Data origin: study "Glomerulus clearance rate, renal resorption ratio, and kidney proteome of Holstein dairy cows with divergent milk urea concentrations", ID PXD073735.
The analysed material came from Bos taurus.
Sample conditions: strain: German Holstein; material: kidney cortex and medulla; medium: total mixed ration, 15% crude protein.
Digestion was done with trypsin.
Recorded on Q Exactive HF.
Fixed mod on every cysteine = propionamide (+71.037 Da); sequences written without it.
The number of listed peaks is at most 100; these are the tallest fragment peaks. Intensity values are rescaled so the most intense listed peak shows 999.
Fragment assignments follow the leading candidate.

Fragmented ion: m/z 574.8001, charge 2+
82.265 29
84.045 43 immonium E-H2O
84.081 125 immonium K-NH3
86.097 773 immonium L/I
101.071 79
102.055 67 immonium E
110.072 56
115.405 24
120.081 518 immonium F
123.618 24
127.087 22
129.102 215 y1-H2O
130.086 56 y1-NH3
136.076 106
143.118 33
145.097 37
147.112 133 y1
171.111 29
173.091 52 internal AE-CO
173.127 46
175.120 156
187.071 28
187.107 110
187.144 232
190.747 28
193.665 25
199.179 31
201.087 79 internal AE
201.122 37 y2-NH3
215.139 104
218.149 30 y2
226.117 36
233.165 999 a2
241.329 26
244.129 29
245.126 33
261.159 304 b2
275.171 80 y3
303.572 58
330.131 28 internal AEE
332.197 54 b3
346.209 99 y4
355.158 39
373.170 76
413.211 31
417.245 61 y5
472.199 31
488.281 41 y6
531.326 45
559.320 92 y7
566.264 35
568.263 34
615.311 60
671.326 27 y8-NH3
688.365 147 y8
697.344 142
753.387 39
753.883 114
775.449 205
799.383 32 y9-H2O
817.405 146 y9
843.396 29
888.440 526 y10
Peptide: FIAEEAAAAGAK (prob. 99%)
PTMs: none | Chemical formula: C51H81N13O17 | Monoisotopic mass: 1147.5873 Da | Precursor error: -1.5 ppm | Explained intensity: 68% | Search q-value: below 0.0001 | Species: Bos taurus | Neutral mass: 1147.586 Da